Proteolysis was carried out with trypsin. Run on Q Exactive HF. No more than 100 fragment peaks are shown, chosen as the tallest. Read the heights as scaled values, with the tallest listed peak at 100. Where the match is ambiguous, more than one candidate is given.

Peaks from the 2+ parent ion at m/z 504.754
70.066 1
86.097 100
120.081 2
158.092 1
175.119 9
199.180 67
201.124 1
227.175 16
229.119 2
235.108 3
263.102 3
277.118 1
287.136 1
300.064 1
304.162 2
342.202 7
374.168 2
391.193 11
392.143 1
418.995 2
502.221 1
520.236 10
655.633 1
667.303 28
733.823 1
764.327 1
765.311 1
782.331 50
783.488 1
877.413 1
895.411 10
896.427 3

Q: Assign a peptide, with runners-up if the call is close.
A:
#1 LLDFESQ(+0.98)R 0.99

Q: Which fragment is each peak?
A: 86.10 (imm(L/I)) | 199.18 (a2) | 782.33 (y6) | 667.30 (y5) | 227.18 (b2) | 391.19 (y3) | 520.24 (y4) | 895.41 (y7) | 175.12 (y1) | 342.20 (b3) | 235.11 (int DF-CO) | 263.10 (int DF) | 374.17 (y3-NH3) | 229.12 (int LD) | 120.08 (imm(F)) | 304.16 (y2) | 765.31 (y6-NH3) | 287.14 (y2-NH3) | 201.12 (int LD-CO) | 502.22 (y4-H2O) | 392.14 (int DFE) | 764.33 (y6-H2O) | 158.09 (y1-NH3) | 277.12 (int FE)

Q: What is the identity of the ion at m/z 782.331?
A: m/z 782.331: y6, the last 6 residues (DFESQR), charge 1+.